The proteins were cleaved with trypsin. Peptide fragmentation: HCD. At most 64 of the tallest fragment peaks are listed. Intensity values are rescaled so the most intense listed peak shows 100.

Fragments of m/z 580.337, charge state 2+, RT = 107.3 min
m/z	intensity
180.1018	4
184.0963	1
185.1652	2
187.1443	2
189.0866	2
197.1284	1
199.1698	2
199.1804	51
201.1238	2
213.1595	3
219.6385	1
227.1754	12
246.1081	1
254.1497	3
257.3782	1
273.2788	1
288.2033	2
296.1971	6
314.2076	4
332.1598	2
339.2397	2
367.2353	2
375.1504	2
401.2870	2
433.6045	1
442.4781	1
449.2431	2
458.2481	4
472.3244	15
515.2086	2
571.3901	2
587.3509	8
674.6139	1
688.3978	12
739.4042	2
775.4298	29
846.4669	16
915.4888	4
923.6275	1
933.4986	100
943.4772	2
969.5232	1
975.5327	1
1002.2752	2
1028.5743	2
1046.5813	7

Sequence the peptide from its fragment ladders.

The precursor appears at m/z 580.337 with charge 2+; its neutral mass is 1158.659 Da.

y series, read from the C-terminus, beginning at water plus a proton (19.018):
y2 288.2033: +269.1855 = possibly L/I + R
y3 401.2870: +113.0837 = L/I
y4 472.3244: +71.0374 = A
y5 587.3509: +115.0265 = D
y6 688.3978: +101.0469 = T
y7 775.4298: +87.0320 = S
y8 846.4669: +71.0371 = A
y9 933.4986: +87.0317 = S
y10 1046.5813: +113.0827 = L/I
Intact peptide (MH+) less the final y ion: 113.09 = L/I

Starting from a proton (1.007), the b series reads from the N-terminus:
b2 227.1754: +226.1681 = a mass that would fit L/I + L/I
b3 314.2076: +87.0322 = S

That gives LLSASTDAL[gap 269.1855]; these steps do not settle the rest. L stands for leucine or isoleucine, which have the same mass.

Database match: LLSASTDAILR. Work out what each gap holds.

Gap 269.1855 -> LR (269.185)
Calculated mass 1158.661 Da; observed 1158.659 Da.

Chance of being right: 0.99
Peaks accounted for:
288.2033 y_2
401.2870 y_3
472.3244 y_4
587.3509 y_5
688.3978 y_6
775.4298 y_7
846.4669 y_8
933.4986 y_9
1046.5813 y_10
227.1754 b_2
314.2076 b_3
915.4888 y_9-H2O
458.2481 y_9-H2O^2+
1028.5743 y_10-H2O
296.1971 b_3-H2O
367.2353 b_4-H2O
199.1804 a_2
189.0866 internal ST
201.1238 internal LS
246.1081 internal SAS
375.1504 internal ASTD